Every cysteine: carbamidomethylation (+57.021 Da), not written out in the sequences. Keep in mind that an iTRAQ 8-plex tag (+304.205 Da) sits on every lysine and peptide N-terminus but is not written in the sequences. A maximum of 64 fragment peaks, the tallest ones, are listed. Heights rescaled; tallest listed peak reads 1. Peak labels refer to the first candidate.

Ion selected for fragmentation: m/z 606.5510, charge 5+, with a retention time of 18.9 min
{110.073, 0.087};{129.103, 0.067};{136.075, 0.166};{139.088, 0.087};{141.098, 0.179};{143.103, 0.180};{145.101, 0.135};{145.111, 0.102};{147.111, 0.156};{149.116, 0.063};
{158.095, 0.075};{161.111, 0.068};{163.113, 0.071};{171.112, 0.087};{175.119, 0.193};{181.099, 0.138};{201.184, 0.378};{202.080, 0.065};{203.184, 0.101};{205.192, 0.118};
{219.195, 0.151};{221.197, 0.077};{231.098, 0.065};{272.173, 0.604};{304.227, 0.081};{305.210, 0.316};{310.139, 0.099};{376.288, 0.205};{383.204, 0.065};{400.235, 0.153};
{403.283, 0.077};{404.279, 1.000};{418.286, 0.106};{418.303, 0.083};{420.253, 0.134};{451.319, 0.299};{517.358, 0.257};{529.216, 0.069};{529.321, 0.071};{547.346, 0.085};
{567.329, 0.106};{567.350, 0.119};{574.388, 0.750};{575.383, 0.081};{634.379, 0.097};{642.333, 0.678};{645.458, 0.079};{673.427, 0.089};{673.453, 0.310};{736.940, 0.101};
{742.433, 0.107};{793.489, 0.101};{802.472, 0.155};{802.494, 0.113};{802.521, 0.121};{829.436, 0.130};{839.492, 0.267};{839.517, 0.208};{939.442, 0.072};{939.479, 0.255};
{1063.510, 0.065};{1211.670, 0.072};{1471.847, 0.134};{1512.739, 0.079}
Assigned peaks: 451.32 is y1 +K; 839.49 is y5; 420.25 is y5++; 736.94 is y9++; 793.49 is y10++ +L; 529.32 is y10+++; 404.28 is b1 +V; 517.36 is b2 +I; 574.39 is b3 +G; 673.45 is b4 +V; 802.49 is b5 +E; 376.29 is a1; 645.46 is a4; 202.08 is int SGG; 547.35 is int GGK; 634.38 is int SGGK; 110.07 is immonium H; 305.21 is whole tag
Top hit: VIGVEPTESNILSGGKPGPHK
Certainty: 0.90
Chemical formula: C114[13C]21H226N35[15N]3O39
Share of listed intensity explained: 40%
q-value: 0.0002
Precursor neutral mass: 3027.719 Da
Order not fixed by the main ion series: P6-I11, S13-K16, P17-H20

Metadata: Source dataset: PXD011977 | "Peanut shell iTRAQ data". Sample source (organism): Arachis hypogaea. Experimental condition: run type: fraction series; material: shell; extract: high-pH reversed-phase peptide fraction; itraq channels: mixed treatment conditions. Cleavage enzyme: trypsin. Measured on TripleTOF 5600.